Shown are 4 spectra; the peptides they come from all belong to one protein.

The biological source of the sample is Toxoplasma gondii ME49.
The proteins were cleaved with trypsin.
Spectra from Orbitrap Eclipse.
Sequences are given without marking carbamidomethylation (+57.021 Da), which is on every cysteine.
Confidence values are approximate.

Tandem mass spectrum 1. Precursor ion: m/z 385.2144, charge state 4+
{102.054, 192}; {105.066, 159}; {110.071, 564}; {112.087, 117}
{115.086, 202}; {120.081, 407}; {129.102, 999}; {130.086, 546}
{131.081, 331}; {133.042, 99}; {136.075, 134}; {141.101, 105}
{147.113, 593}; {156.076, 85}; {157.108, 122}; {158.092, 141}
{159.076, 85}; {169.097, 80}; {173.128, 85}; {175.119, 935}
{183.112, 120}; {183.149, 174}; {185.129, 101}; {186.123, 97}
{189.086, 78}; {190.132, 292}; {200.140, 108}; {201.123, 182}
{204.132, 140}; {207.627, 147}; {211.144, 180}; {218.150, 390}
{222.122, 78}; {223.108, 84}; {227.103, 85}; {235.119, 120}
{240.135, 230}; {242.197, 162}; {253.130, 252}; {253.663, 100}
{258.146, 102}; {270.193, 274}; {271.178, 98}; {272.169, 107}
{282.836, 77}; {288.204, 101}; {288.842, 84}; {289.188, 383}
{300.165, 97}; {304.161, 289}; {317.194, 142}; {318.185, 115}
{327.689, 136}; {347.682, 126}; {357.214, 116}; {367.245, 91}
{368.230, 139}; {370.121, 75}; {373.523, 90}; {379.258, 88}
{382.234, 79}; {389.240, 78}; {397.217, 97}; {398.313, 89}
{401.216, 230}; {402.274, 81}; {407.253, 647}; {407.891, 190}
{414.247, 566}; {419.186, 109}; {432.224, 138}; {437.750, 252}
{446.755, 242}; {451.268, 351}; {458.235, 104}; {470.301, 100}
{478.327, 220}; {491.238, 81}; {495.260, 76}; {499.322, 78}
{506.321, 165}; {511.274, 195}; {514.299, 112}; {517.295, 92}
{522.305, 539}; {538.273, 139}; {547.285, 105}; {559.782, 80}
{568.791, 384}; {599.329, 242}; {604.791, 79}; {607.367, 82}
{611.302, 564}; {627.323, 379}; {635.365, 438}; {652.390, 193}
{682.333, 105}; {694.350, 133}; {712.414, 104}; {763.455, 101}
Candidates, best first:
  RLHVEKEEDIAAK [99%]
Fragment ions: 129.102 y1-H2O, 407.253 b3, 147.113 y1, 110.071 imm(H), 130.086 y1-NH3, 635.365 b5, 218.150 y2, 568.791 b9^2, 289.188 y3, 270.193 b2, 437.750 b7-H2O^2, 446.755 b7^2, 478.327 a4, 511.274 b8^2, 102.054 imm(E), 201.123 y2-NH3, 506.321 b4, 242.197 a2, 204.132 b3^2, 112.087 imm(R-NH3), 357.214 internal VEK, 318.185 b5^2, 200.140 y2-H2O, 763.455 b6, 253.663 b4^2, 271.178 y3-H2O, 517.295 y5, 379.258 a3, 607.367 a5, 402.274 y4, 559.782 b9-H2O^2, 382.234 b6^2, 389.240 b3-H2O

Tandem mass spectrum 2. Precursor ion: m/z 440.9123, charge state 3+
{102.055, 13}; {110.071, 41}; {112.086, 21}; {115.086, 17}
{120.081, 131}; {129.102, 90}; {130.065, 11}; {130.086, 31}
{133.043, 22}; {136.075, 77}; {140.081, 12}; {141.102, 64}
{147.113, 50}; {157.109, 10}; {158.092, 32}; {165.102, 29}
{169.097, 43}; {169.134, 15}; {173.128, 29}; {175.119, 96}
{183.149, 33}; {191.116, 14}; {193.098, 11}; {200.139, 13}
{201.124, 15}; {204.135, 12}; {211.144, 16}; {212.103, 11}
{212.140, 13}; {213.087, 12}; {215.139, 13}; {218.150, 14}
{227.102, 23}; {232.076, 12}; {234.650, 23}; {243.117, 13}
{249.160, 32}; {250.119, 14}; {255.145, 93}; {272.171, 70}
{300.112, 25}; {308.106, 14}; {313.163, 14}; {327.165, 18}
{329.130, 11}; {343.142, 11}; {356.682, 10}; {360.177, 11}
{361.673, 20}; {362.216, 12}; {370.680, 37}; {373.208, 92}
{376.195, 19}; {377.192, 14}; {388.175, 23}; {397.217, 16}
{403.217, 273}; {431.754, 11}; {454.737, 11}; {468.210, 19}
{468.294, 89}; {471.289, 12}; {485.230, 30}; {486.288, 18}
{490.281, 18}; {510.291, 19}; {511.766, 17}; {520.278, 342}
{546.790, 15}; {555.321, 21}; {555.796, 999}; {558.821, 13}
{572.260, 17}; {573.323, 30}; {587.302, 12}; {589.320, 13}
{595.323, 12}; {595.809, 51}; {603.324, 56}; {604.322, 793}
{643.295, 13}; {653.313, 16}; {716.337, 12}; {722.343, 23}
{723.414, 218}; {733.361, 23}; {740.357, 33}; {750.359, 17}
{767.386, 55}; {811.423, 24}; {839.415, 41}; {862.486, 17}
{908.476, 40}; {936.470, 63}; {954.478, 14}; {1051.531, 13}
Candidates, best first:
  LPACRPASPVPR [99%]
Fragment ions: 555.796 y10^2, 604.322 y11^2, 520.278 y9^2, 403.217 y11^3, 723.414 y7, 175.119 y1, 255.145 y2-NH3, 468.294 y4, 272.171 y2, 141.102 internal PA-CO, 595.809 y11-NH3^2, 169.097 internal PA, 183.149 a2, 158.092 y1-NH3, 485.230 internal PACR, 388.175 internal ACR, 234.650 y4^2, 133.043 imm(C(cam)), 555.321 y5, 112.086 imm(R-NH3), 511.766 y9-NH3^2, 862.486 y8-NH3, 211.144 b2, 546.790 y10-H2O^2, 595.323 y11-H2O^2, 232.076 internal AC, 329.130 internal PAC, 157.109 y1-H2O

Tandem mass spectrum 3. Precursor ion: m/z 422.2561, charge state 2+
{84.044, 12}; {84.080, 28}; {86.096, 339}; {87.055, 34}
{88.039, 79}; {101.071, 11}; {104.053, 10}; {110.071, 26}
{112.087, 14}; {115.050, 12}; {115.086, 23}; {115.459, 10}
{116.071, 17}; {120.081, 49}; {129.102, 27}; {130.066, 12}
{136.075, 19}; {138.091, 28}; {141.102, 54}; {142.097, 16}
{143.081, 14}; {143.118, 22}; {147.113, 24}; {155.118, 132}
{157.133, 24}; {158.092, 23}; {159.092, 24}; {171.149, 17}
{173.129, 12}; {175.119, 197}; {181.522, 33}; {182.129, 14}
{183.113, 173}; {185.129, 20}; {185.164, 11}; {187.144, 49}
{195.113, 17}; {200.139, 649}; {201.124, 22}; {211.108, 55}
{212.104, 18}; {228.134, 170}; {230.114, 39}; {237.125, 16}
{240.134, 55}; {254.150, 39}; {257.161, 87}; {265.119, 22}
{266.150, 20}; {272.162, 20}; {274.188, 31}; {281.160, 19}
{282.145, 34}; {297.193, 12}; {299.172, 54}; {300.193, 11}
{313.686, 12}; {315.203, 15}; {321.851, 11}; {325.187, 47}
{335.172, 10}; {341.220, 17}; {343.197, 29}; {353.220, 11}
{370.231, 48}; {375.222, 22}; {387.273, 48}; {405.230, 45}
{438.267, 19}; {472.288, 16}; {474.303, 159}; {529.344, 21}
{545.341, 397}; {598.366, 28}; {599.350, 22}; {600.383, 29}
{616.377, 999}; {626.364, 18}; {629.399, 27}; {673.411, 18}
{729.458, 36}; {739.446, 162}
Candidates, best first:
  NLAASLVR [99%]
Fragment ions: 616.377 y6, 200.139 a2, 545.341 y5, 86.096 imm(L/I), 175.119 y1, 183.113 internal SL-H2O, 228.134 b2, 474.303 y4, 257.161 y2-NH3, 211.108 b2-NH3, 299.172 b3, 387.273 y3, 230.114 internal AAS, 254.150 internal ASL-H2O, 729.458 y7, 87.055 a1, 282.145 b3-NH3, 274.188 y2, 343.197 internal LAAS, 598.366 y6-H2O, 157.133 internal LA-CO, 158.092 y1-NH3, 115.086 internal AA-CO, 201.124 internal SL, 599.350 y6-NH3, 272.162 internal ASL, 185.129 internal LA, 281.160 b3-H2O, 212.104 internal AAS-H2O, 112.087 imm(R-NH3), 143.081 internal AA, 173.129 internal SL-CO, 300.193 internal SLV

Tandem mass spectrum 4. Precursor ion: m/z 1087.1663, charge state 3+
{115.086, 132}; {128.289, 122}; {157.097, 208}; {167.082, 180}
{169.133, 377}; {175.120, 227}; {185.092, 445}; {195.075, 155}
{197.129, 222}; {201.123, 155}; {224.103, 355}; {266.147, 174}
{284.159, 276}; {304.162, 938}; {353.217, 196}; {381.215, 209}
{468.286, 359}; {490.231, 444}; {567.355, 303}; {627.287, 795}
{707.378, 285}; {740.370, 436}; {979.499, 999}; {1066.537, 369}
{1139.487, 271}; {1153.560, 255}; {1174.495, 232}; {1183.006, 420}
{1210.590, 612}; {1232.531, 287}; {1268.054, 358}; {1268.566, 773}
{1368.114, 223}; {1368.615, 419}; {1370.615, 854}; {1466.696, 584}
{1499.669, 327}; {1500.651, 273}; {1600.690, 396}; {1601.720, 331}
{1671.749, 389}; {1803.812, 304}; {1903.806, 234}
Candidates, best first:
  GSPSPVSLAVSSESATMATECGSSPAALHADER [99%]
Fragment ions: 979.499 y9, 304.162 y2, 1370.615 y13, 627.287 y5, 1268.566 y25^2 iso1, 1210.590 y12, 185.092 internal SP, 490.231 y4, 740.370 y6, 1183.006 y23^2, 1368.615 y27^2 iso1, 1600.690 y15, 1671.749 y16, 169.133 internal PV-CO, 1066.537 y10, 468.286 internal PVSLA, 1268.054 y25^2, 224.103 b3-H2O, 1601.720 y32^2, 1499.669 y14, 567.355 internal PVSLAV, 1232.531 y24^2, 707.378 b8-H2O, 284.159 internal SPV, 1139.487 y22^2, 1153.560 y11, 1903.806 y18, 1174.495 y23-NH3^2, 175.120 y1, 1368.114 y27^2, 197.129 internal PV, 381.215 internal PSPV, 157.097 internal SP-CO, 353.217 internal PAAL, 167.082 internal SP-H2O, 201.123 internal SL

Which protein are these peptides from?
Uncharacterized protein (TGME49_239400, A0A125YXW8).

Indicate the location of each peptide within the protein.
GSPSPVSLAVSSESATMATECGSSPAALHADER (80-112), RLHVEKEEDIAAK (426-438), LPACRPASPVPR (557-568), NLAASLVR (1071-1078).

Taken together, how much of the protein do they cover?
Together they cover 66 out of 1265 residues (5%).